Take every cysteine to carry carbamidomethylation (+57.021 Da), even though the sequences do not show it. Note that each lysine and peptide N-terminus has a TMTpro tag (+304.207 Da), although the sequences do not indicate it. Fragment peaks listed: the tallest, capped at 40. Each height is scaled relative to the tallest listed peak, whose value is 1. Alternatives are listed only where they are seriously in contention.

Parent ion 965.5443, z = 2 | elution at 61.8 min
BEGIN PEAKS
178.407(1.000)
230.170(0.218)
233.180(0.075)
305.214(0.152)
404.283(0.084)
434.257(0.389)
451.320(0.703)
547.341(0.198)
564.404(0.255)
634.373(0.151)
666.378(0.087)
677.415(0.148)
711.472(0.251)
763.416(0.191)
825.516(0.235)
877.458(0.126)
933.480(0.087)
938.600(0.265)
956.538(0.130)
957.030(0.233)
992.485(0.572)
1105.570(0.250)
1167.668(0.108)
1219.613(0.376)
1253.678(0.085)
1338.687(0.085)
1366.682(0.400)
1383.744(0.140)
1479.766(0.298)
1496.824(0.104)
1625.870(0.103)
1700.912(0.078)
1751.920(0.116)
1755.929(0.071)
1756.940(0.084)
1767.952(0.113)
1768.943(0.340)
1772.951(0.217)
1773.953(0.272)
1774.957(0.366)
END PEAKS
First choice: ELSENDLNFIK
Estimated confidence: 99%
Alternatives: none found
PTMs: only the fixed ones | Molecular formula: C74[13C]14H142N16[15N]4O27 | Error: +1.9 ppm | Backbone bonds with an ion: 10 of 10 | Species: Homo sapiens | Measured neutral mass: 1929.074 Da | Cleavage: one end was not made by the enzyme
Annotation:
mz,ion
305.214,tag ion
434.257,b1
451.320,y1
547.341,b2
564.404,y2
634.373,b3
711.472,y3
763.416,b4
825.516,y4
877.458,b5
938.600,y5
956.538,p-H2O++
957.030,p-NH3++
992.485,b6
1105.570,b7
1167.668,y7
1219.613,b8
1338.687,a9
1366.682,b9
1383.744,y9
1479.766,b10
1496.824,y10

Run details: The sample comes from Homo sapiens. Experimental condition: strain: HCT116; material: cell lysate; extract: soluble fraction after 48-58 °C heat gradient; multiplexed treatments: water control, O-acetyl-ADP-ribose, ADP-ribose, nicotinamide, NAD, AMP (1 mM each). The enzyme used for digestion was trypsin. Precursors were fragmented using HCD; instrument: Orbitrap Fusion Lumos.